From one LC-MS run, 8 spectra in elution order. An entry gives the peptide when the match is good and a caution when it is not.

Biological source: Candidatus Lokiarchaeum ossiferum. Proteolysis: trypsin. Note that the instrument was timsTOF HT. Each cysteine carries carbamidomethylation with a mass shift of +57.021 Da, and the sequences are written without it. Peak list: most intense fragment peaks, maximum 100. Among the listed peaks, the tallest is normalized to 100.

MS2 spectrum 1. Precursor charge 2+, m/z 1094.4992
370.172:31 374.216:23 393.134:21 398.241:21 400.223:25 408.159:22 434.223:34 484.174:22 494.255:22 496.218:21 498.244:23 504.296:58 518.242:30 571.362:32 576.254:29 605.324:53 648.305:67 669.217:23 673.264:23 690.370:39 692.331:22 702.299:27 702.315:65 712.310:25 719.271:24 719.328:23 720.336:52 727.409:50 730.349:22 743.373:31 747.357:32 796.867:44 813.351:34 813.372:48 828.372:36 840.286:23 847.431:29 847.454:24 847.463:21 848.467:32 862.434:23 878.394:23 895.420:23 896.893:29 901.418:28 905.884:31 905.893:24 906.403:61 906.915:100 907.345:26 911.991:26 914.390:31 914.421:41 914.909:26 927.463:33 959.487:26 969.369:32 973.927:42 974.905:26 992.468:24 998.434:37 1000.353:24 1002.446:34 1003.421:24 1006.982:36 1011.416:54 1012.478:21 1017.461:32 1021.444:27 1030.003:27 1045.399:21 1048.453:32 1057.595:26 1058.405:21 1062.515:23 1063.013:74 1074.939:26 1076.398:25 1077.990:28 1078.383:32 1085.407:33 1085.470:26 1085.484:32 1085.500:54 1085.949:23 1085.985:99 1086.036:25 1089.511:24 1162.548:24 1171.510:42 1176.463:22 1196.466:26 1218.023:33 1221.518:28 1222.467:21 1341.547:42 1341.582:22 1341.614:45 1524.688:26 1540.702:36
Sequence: QLYENAQSMM[+15.9949]EELTSGNVK
Probability correct: 0.60
Lower-ranked matches: QLYENAQSM[+15.9949]MEELTSGNVK, 0.30
From protein: Uncharacterized protein (NEF87_004051, A0ABY6HWK5)
Fragment ions (top candidate):
y4-NH3 400.223
y6 605.324
b5 648.305
b6-NH3 702.315
b6 719.328
y8 847.454
y17^2 973.927
b9-NH3 1048.453
precursor-H2O^2 1085.500
precursor-NH3^2 1085.985
b11 1341.547
y12 1341.614
y14 1540.702

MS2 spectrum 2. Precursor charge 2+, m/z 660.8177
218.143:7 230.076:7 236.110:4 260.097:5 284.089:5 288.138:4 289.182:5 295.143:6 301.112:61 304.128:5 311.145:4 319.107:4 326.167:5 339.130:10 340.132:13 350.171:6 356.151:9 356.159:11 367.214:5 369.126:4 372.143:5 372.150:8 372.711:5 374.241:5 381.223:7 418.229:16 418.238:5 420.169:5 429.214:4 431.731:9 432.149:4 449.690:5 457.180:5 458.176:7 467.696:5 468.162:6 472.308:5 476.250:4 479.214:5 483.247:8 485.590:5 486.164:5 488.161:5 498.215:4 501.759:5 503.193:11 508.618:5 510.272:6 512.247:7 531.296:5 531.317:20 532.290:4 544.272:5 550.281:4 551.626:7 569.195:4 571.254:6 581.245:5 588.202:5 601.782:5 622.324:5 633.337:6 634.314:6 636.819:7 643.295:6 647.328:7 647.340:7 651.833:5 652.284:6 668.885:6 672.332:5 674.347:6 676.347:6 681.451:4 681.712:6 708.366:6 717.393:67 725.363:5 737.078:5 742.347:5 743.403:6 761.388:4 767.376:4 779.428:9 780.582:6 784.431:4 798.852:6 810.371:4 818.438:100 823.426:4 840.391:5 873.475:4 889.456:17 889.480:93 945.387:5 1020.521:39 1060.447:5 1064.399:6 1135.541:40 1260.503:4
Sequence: ANDMATWIEAAK
Probability correct: 0.99
Molecular formula: C57H89N15O19S | Calculated mass: 1319.6180 Da | From protein: Sulfatase N-terminal domain-containing protein (NEF87_003657, A0ABY6HV27) | Residues the ladder does not order: A1-N2, A10-K12
Fragment ions:
int ND 230.076
b3-NH3 284.089
y3 289.182
b3 301.112
y4 418.229
int WIE 429.214
b4 432.149
b5-NH3 486.164
y9-H2O^2 501.759
b5 503.193
y5 531.317
y6 717.393
y7 818.438
y8 889.480
y9 1020.521
y10 1135.541

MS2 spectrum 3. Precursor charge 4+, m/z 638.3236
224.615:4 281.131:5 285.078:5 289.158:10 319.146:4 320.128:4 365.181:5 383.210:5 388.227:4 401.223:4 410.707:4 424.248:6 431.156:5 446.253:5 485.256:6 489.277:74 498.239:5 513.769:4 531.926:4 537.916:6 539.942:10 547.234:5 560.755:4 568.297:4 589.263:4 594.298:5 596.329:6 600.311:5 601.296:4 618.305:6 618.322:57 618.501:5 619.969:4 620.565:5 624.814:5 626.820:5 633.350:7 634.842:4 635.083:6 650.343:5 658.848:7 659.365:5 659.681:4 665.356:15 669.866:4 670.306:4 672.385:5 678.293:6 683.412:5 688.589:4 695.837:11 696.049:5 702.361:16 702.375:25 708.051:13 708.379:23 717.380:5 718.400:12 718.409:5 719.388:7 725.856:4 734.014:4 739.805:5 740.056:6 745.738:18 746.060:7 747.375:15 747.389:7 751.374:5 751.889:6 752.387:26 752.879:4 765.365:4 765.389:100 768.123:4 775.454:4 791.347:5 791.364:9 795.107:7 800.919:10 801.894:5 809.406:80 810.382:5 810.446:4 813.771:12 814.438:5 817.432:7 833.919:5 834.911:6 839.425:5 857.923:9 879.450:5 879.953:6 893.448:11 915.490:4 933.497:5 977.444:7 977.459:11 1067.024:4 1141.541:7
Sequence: DWEQKPENIHILNPAFETVNR
Probability correct: 0.99
Molecular formula: C114H172N32O35 | Calculated mass: 2549.2663 Da | From protein: Ribose 1,5-bisphosphate isomerase (NEF87_003641, A0ABY6HXR0) | Residues the ladder does not order: D1-E3, Q4-I11, N20-R21
Fragment ions:
y2 289.158
y3 388.227
b3 431.156
y4 489.277
b13^3 539.942
y5-H2O 600.311
y5-NH3 601.296
y5 618.322
b11^2 695.837
y6-H2O 747.375
b12^2 752.387
y6 765.389
b13^2 809.406
y14-H2O^2 810.446
b14^2 857.923
b15^2 893.448
y8 933.497

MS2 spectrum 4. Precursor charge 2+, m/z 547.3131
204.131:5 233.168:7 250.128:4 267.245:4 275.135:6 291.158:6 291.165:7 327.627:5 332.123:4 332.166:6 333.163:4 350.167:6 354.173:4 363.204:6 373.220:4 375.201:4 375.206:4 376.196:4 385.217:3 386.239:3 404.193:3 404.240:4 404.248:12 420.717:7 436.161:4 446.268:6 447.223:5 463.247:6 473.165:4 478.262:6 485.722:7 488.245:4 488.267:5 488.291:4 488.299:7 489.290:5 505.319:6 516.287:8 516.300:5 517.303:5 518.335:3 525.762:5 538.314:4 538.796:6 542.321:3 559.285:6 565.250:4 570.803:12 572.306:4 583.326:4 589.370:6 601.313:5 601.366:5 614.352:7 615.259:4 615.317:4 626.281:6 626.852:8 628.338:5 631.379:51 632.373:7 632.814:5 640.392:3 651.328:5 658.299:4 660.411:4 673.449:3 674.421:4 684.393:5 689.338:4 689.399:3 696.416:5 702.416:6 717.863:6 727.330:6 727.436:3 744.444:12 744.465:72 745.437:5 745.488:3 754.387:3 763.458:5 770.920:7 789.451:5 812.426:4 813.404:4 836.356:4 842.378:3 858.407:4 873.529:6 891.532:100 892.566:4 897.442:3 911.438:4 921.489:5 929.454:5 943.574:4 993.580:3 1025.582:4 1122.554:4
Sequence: TTFINLISGK
Probability correct: 0.99
Molecular formula: C50H84N12O15 | Calculated mass: 1092.6179 Da | From protein: Vitamin B12 import ATP-binding protein BtuD (NEF87_002720, A0ABY6HSE9) | Residues the ladder does not order: N5-L6, G9-K10
Fragment ions:
y2 204.131
y3 291.165
b3-H2O 332.166
b3 350.167
int FIN 375.201
y4-H2O 386.239
y4 404.248
y8^2 446.268
b4 463.247
y9-NH3^2 488.267
precursor-H2O^2 538.314
precursor-NH3^2 538.796
b5-H2O 559.285
y6-NH3 614.352
y6 631.379
y7-NH3 727.436
y7 744.465
y8-H2O 873.529
y8 891.532

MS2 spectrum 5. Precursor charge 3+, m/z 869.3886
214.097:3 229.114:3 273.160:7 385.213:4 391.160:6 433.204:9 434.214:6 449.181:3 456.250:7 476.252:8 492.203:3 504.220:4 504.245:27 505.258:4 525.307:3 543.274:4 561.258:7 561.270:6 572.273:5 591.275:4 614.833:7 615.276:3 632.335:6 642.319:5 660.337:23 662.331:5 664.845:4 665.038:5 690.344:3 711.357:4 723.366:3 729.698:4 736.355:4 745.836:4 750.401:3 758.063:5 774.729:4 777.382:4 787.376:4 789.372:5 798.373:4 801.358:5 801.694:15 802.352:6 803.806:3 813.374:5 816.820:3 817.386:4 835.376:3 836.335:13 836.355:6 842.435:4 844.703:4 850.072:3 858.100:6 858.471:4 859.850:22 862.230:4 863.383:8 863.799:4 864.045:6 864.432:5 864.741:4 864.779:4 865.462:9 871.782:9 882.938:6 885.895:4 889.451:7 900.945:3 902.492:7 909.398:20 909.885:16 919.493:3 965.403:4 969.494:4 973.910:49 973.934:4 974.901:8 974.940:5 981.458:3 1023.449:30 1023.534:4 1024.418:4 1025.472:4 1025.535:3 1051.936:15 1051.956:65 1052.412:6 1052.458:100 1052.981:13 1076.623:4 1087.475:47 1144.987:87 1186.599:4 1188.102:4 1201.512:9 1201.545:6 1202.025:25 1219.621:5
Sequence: GFIDAGVEVPHGEEWFSENSEDR
Probability correct: 0.90
Molecular formula: C114H160N30O41 | Calculated mass: 2605.1357 Da | From protein: Large ribosomal subunit protein uL18 (rpl18, A0ABY6HXU5) | Residues the ladder does not order: G1-F2, P10-W15, S17-R23
Fragment ions:
b4 433.204
a5 476.252
y8^2 492.203
b5 504.245
b6 561.270
a7 632.335
b7-H2O 642.319
b7 660.337
b8 789.372
y21^3 801.358
y7 836.335
y14^2 859.850
precursor-H2O^3 863.383
b16^2 885.895
y15^2 909.398
y8-H2O 965.403
y16^2 973.910
y17^2 1023.449
y18^2 1051.956
y18^2 M+1 1052.458
y19^2 1087.475
y20^2 1144.987
y21^2 1201.545

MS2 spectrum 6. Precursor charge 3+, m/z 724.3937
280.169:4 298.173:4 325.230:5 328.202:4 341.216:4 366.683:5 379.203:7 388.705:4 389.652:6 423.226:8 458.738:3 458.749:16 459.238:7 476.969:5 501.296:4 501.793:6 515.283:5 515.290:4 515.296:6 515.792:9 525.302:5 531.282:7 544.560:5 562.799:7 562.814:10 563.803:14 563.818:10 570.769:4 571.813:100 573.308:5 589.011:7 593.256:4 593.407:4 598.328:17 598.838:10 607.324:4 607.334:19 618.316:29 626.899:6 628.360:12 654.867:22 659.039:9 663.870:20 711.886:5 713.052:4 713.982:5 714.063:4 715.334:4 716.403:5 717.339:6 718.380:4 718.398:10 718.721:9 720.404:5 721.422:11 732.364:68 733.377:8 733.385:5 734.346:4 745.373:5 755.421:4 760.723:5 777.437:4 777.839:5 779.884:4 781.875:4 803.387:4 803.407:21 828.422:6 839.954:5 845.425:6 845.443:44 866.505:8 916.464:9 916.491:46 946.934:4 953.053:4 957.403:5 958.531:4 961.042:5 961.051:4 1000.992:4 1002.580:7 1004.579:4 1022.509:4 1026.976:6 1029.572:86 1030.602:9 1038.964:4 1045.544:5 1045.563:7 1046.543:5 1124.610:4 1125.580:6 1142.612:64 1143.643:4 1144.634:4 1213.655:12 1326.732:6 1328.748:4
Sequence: YSGERPIIIPSLINSEINR
Probability correct: 0.99
Molecular formula: C96H159N27O30 | Calculated mass: 2170.1746 Da | From protein: Helicase ATP-binding domain-containing protein (NEF87_001046, A0ABY6HQD2) | Residues the ladder does not order: G3-R5, P6-I7, E16-R19
Fragment ions:
int IPS 298.173
int LIN 341.216
y6^2 366.683
y7^2 423.226
b8^2 458.749
b9^2 515.290
int PSLIN 525.302
y4 531.282
y10-H2O^2 562.799
b10^2 563.818
y10^2 571.813
b5 593.256
b11-H2O^2 598.328
b11^2 607.334
y5 618.316
y11^2 628.360
b12-H2O^2 654.867
b12^2 663.870
y6-NH3 715.334
precursor-H2O^3 718.398
precursor-NH3^3 718.721
b13^2 720.404
y6 732.364
b14^2 777.437
b7 803.407
y7-NH3 828.422
y7 845.443
b8 916.491
y8 958.531
y17^2 961.051
y18^2 1004.579
b9 1029.572
y9 1045.563
y10-H2O 1124.610
y10-NH3 1125.580
y10 1142.612
b11 1213.655
b12 1326.732

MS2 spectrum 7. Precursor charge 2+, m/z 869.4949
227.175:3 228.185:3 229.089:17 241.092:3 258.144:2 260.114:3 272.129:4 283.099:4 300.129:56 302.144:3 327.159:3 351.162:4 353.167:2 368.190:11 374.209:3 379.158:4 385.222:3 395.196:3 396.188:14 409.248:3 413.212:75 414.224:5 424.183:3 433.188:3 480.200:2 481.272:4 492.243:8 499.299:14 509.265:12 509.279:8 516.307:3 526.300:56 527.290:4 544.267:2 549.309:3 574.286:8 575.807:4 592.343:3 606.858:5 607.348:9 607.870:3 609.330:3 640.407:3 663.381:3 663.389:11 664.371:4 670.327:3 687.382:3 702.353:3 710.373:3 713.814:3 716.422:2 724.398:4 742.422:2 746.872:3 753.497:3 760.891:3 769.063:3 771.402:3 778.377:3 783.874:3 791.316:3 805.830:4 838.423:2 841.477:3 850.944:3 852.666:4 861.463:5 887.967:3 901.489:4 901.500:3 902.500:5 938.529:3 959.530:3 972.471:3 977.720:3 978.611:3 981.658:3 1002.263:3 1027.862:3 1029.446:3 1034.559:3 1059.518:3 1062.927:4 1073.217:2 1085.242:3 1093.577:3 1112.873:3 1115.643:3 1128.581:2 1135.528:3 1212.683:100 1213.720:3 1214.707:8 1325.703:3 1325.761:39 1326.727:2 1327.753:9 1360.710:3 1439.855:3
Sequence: NNAILPTLTLINSPEK
Probability correct: 0.99
Molecular formula: C77H132N20O25 | Calculated mass: 1736.9672 Da | From protein: Uncharacterized protein (NEF87_003302, A0ABY6HXE3) | Residues the ladder does not order: N12-K16
Fragment ions:
int IL 227.175
b2 229.089
y2-H2O 258.144
b3-NH3 283.099
b3 300.129
a4 385.222
b4-H2O 395.196
b4-NH3 396.188
b4 413.212
b5-NH3 509.265
b5 526.300
y10-H2O^2 549.309
y5 574.286
y12^2 663.389
y6-NH3 670.327
b7 724.398
y8 901.500
b9 938.529
y10 1115.643
y11 1212.683
y12 1325.761

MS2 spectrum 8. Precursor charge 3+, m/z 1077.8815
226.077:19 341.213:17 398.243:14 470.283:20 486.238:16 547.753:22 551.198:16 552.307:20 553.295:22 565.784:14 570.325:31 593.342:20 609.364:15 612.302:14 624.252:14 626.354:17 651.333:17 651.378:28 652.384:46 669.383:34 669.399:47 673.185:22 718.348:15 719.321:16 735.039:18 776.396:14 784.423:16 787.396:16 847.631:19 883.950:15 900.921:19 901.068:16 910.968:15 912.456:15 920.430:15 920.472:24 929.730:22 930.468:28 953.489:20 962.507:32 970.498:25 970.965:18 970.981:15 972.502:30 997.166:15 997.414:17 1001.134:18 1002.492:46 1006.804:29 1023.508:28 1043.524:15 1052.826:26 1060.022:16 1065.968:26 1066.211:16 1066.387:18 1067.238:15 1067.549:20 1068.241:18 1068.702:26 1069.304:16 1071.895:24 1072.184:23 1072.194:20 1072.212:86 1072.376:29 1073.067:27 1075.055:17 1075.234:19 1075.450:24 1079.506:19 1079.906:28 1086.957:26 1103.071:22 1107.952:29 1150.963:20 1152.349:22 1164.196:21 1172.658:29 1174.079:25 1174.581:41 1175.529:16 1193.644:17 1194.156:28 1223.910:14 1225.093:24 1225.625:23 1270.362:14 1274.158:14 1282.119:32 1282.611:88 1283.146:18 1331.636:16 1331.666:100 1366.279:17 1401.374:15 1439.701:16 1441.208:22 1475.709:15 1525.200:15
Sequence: LLQNTVDTSTLDISTQAEATITQISDHTSK
Probability correct: 0.90
Molecular formula: C135H227N37O54 | Calculated mass: 3230.6154 Da | From protein: Transcription regulator TrmB N-terminal domain-containing protein (NEF87_000448, A0ABY6HLH3) | Residues the ladder does not order: Q3-T5, T10-L11, D12-E18, A19-Q23, I24-K30
Fragment ions:
b5-H2O 552.307
b5-NH3 553.295
b5 570.325
y12^2 651.333
b6-H2O 651.378
b6 669.399
b7 784.423
y7 787.396
y17-NH3^2 900.921
b9 972.502
y28^3 1002.492
y19^2 1023.508
precursor-H2O^3 1071.895
precursor-NH3^3 1072.212
y22^2 1174.079
y22^2 M+1 1174.581
y24^2 1282.119
y24^2 M+1 1282.611
y25^2 1331.666